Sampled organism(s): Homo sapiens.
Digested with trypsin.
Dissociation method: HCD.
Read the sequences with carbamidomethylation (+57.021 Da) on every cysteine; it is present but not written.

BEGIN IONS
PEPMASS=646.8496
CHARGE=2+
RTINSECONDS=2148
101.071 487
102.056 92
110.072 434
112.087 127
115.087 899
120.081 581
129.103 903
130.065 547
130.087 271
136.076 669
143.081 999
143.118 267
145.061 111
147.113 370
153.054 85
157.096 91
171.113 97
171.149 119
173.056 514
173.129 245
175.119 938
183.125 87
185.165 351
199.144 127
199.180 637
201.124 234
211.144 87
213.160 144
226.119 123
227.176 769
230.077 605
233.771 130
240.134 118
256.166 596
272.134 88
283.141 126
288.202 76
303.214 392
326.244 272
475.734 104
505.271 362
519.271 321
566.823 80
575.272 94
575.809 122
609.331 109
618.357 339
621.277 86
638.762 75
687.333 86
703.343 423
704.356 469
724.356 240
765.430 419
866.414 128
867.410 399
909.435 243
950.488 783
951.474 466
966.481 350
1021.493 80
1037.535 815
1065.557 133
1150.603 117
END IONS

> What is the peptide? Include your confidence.
- [Carbamyl]-VISGQFLSDRK, probability 99%

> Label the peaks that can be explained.
147.113 → y1
303.214 → y2
505.271 → y4
618.357 → y5
765.430 → y6
1037.535 → y9
519.271 → y9++
575.809 → y10++
143.081 → b1
256.166 → b2
129.103 → y1-H2O
130.087 → y1-NH3
115.087 → a1
101.071 → immonium Q
112.087 → immonium R-NH3
120.081 → immonium F

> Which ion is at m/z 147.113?
m/z 147.113 is assigned as y1, that is, the last residue (K), charge 1+.